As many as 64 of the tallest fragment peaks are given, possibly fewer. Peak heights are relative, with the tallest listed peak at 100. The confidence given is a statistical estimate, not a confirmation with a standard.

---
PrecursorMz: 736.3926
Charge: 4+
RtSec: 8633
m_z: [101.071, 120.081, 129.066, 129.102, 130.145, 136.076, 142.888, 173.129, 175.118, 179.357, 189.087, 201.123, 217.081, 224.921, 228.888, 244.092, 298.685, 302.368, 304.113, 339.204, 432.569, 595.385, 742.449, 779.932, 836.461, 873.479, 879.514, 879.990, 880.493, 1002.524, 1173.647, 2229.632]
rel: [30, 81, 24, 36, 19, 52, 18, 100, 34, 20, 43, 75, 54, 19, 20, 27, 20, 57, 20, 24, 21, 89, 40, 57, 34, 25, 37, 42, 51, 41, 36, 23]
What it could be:
1. SESLDNPIQTVSLGQSLFFHFPPLLR	90%
Chemical formula: C136H208N34O39 | Calculated monoisotopic mass: 2941.5338 Da | Cleavages seen: 10 of 25 | Observed mass: 2941.541 Da
Matched peaks: internal SL-CO 173.129; y5 595.385; imm. F 120.081; internal SL 201.123; y13++ 779.932; b2 217.081; y23+++ 880.493; a2 189.087; y15++ 879.990; y6 742.449; y7 879.514; y9 1173.647; y1 175.118; y14++ 836.461; imm. Q 101.071; internal PIQ 339.204; b3 304.113

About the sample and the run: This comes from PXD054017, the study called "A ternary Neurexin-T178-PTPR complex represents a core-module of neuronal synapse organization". Species listed for the study: Mus musculus and Rattus norvegicus. Sample conditions: material: brain membrane fraction; treatment: none (input membranes); method: Q Exactive HF-X, HCD top25. Proteins were proteolysed with trypsin. Ions fragmented via HCD.